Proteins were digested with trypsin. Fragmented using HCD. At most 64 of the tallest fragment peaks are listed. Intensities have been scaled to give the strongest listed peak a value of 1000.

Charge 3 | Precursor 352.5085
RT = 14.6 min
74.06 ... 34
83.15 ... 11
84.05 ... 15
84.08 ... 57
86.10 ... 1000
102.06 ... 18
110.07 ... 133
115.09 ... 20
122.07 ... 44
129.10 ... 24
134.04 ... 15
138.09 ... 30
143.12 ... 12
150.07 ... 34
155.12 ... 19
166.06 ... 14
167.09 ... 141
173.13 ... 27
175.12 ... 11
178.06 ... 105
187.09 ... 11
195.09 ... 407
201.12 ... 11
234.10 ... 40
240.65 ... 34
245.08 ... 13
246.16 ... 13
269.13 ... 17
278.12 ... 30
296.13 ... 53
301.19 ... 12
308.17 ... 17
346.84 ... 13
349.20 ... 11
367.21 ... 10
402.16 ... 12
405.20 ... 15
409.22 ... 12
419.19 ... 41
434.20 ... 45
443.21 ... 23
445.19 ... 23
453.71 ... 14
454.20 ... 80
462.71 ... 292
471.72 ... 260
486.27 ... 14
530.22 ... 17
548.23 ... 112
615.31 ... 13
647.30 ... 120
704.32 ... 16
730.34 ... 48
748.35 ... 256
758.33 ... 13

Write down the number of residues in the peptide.
Peptide length = 9 residues.

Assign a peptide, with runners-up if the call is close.
IGHTVERED
Certainty: confident

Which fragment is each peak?
86.10	imm(L/I)
195.09	internal GH
462.71	y_8-H2O++
471.72	y_8++
748.35	y_6
167.09	internal GH-CO
110.07	imm(H)
647.30	y_5
548.23	y_4
296.13	internal GHT
730.34	y_6-H2O
434.20	y_7-H2O++
419.19	y_3
74.06	imm(T)
278.12	internal GHT-H2O
173.13	internal TV-CO
443.21	y_7++
102.06	imm(E)
530.22	y_4-H2O
308.17	b_3
84.05	imm(E-H2O)
134.04	y_1
486.27	internal TVER
245.08	y_2-H2O
143.12	a_2
402.16	y_3-NH3
409.22	b_4
201.12	internal TV